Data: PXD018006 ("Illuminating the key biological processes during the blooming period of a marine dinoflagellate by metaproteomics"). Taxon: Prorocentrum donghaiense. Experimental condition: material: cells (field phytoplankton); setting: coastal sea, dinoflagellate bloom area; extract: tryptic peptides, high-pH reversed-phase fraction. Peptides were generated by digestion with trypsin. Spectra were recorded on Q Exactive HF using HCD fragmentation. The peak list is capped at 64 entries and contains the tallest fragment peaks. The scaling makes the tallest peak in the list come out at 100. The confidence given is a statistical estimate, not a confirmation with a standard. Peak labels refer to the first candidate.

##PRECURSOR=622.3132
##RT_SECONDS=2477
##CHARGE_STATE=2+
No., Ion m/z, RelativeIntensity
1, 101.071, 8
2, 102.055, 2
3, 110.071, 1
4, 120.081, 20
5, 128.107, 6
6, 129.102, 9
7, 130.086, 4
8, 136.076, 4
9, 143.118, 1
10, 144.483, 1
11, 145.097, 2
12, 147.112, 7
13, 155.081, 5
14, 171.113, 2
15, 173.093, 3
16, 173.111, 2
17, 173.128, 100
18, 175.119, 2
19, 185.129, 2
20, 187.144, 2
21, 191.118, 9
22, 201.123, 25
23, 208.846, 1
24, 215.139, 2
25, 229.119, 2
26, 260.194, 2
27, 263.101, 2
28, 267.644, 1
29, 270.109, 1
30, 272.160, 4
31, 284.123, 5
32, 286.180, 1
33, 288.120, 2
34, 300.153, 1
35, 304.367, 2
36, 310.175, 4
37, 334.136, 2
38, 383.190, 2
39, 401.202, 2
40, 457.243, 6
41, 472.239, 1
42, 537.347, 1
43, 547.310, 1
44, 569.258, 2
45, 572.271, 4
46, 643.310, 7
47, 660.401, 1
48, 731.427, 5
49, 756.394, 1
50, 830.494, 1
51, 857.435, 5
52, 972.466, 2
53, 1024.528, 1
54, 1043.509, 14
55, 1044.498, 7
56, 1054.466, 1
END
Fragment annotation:
  147.112 y1
  310.175 y2
  457.243 y3
  572.271 y4
  643.310 y5
  756.394 y6
  857.435 y7
  972.466 y8
  1043.509 y9
  201.123 b2
  272.160 b3
  129.102 y1-H2O
  130.086 y1-NH3
  173.128 a2
  143.118 internal VA-CO
  171.113 internal VA
  185.129 internal IA
  187.144 internal TI-CO
  215.139 internal TI
  263.101 internal DF
  270.109 internal ADT-H2O
  288.120 internal ADT
  300.153 internal IAD
  334.136 internal ADF
  401.202 internal ADTI
  120.081 imm(F)
  136.076 imm(Y)
Potential peptides:
1. TVADTIADFYK, probability 0.99
Modified residues: none
Formula: C57H86N12O19
Monoisotopic mass: 1242.6132 Da
Bonds covered: 9 of 10
Neutral mass: 1242.612 Da